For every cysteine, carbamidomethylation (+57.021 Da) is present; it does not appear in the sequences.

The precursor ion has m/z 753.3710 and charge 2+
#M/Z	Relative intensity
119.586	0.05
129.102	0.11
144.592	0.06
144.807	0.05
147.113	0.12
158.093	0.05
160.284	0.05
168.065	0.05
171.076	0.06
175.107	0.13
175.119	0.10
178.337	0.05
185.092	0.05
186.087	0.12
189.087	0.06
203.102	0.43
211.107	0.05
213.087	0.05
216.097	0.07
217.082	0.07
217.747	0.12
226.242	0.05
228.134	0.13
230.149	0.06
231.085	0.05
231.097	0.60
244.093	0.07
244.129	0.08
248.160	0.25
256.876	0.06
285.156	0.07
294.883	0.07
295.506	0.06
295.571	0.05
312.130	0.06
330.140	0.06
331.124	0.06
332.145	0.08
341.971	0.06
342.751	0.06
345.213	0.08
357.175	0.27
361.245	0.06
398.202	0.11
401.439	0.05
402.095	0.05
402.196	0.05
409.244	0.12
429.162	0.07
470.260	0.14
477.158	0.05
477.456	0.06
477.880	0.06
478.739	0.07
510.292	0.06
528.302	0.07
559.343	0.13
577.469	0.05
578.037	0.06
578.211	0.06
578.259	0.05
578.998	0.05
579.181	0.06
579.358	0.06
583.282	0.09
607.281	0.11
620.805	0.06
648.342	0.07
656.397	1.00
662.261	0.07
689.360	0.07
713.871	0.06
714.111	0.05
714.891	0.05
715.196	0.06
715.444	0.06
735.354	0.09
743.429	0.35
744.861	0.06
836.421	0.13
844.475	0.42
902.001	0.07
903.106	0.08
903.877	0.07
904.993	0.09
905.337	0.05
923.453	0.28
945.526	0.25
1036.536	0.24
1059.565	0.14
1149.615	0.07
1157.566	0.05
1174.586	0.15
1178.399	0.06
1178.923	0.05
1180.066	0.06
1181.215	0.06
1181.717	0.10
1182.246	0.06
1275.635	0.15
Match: TETDNTTSPPTITK
Posterior probability: 99%
Mods: none
Molecular formula: C62H104N16O27
Calculated monoisotopic mass: 1504.7257 Da
Precursor mass error: +1.2 ppm
Backbone bonds with an ion: 11 of 13
Source protein: Eukaryotic translation initiation factor 5B (A0A0F7SKR4)
Location: 1054-1067
Precursor neutral mass: 1504.727 Da
Stretches of unproven order: T1-E2, P10-T11
Ion assignments:
129.102 y1-H2O
147.113 y1
171.076 int TS-H2O
185.092 int SP
189.087 int TS
203.102 a2
213.087 b2-H2O
216.097 int NT
217.082 int TD
230.149 y2-H2O
231.097 b2
248.160 y2
331.124 int TDN
332.145 b3
361.245 y3
409.244 int PPTI
429.162 b4-H2O
510.292 int PPTIT
559.343 y5
656.397 y6
662.261 b6
743.429 y7
744.861 prec-NH3^2
844.475 y8
945.526 y9
1059.565 y10
1157.566 y11-NH3
1174.586 y11
1275.635 y12

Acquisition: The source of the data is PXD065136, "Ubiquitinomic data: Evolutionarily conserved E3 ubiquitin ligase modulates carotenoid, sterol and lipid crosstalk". Taxonomy: Phaffia rhodozyma. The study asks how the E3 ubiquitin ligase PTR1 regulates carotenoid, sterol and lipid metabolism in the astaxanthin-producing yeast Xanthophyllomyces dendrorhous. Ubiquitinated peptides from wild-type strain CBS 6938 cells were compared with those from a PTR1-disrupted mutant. Sample details: strain: CBS 6938; genotype: wild type; material: cells; time: 12 h culture; extract: K-ε-GG ubiquitin remnant peptide enrichment. Enzymatic digestion was performed using trypsin. Acquisition details: instrument Q Exactive HF-X, fragmentation HCD.